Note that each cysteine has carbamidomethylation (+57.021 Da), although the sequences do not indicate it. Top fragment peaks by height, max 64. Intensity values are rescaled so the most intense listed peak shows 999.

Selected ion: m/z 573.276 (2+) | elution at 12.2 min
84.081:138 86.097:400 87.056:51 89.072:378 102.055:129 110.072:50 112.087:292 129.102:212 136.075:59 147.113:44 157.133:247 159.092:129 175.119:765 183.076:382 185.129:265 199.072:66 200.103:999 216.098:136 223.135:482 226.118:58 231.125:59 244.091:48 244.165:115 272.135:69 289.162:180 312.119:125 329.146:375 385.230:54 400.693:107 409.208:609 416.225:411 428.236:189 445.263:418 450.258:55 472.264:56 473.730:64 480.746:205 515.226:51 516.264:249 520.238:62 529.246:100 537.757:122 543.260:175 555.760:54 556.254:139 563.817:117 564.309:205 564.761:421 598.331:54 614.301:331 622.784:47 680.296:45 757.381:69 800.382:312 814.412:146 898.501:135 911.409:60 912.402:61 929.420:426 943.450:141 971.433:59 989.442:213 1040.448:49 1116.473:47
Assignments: immonium N = 87.056, immonium E = 102.055, immonium R-NH3 = 112.087, immonium W = 159.092, y1 = 175.119, b2-NH3 = 183.076, b2 = 200.103, y2-NH3 = 272.135, y2 = 289.162, b3-NH3 = 312.119, b3 = 329.146, y6-NH3(2+) = 400.693, y6(2+) = 409.208, y3-NH3 = 428.236, y3 = 445.263, y7(2+) = 473.730, b4 = 515.226, y8-NH3(2+) = 529.246, y8(2+) = 537.757, y4-NH3 = 543.260, p-NH3(2+) = 564.761, y5-NH3 = 614.301, y6-NH3 = 800.382, y7-NH3 = 929.420, b8 = 971.433
Best match: AQEWADRNR
Confidence in the match: 99%
Mods: none | Chemical formula: C47H72N18O16 | Calculated mass: 1144.5374 Da | Backbone bonds with an ion: 7 of 8 | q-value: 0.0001 | Protein match: Maltokinase (FRAAL5901, Q0RDE3) | Protein positions: 385-393 | Precursor neutral mass: 1144.537 Da

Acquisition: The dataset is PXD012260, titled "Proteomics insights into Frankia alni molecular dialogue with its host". In terms of species, the sample is from Frankia alni ACN14a. Sample details: strain: ACN14a. The digesting enzyme was trypsin. MS/MS acquired on Q Exactive.